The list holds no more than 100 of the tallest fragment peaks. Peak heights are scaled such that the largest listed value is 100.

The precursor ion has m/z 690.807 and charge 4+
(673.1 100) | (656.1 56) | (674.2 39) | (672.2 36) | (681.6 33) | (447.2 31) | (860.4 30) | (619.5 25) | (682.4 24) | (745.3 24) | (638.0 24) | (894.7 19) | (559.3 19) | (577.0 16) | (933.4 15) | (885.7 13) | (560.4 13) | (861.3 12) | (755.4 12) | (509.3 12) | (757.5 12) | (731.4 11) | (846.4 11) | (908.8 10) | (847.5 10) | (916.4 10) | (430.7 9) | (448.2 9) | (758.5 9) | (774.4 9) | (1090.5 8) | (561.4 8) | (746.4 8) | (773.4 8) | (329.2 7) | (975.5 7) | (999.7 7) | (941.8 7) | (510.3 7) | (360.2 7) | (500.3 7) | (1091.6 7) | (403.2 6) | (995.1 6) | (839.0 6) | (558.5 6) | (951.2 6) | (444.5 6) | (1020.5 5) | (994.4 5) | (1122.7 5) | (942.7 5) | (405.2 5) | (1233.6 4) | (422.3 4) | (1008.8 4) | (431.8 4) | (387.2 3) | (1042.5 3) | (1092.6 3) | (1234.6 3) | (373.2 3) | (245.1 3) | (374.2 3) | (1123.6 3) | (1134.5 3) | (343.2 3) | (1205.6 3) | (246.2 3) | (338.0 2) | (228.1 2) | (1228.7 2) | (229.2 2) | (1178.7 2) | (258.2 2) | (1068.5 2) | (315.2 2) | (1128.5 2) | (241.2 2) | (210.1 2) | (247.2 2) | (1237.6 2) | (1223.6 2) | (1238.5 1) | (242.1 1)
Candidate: EDKSEAIDGN[Deamidated]GEIKGENIDADN[Deamidated]DGPR (60%) or EDKSEAIDGNGEIKGEN[Deamidated]IDADN[Deamidated]DGPR (35%)
Same sequence; the site is what is uncertain.
Protein match: Transcription regulatory protein SNF2 (SNF2, P22082)
Taxon: Saccharomyces cerevisiae
Peaks accounted for for the first candidate: 245.1 -> b2 | 329.2 -> y3 | 373.2 -> b3 | 387.2 -> b7^2+ | 430.7 -> y8^2+ | 559.3 -> y5 | 673.1 -> b19^3+ | 745.3 -> y7 | 746.4 -> y7 isotope | 755.4 -> b7-H2O | 773.4 -> b7 | 860.4 -> y8 | 861.3 -> y8 isotope | 885.7 -> b17-H2O^2+ | 894.7 -> b17^2+ | 908.8 -> y17^2+ | 951.2 -> b18^2+ | 994.4 -> y19^2+

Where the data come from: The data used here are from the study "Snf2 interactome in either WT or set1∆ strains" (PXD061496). The analysed material came from Saccharomyces cerevisiae. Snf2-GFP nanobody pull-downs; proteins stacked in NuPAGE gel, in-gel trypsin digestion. Sample details: material: Snf2-GFP affinity purification; extract: GFP nanobody pull-down, in-gel trypsin digest. Protease used: trypsin. Spectra were acquired on Orbitrap Fusion. Fragment m/z values are accurate only to about 0.5.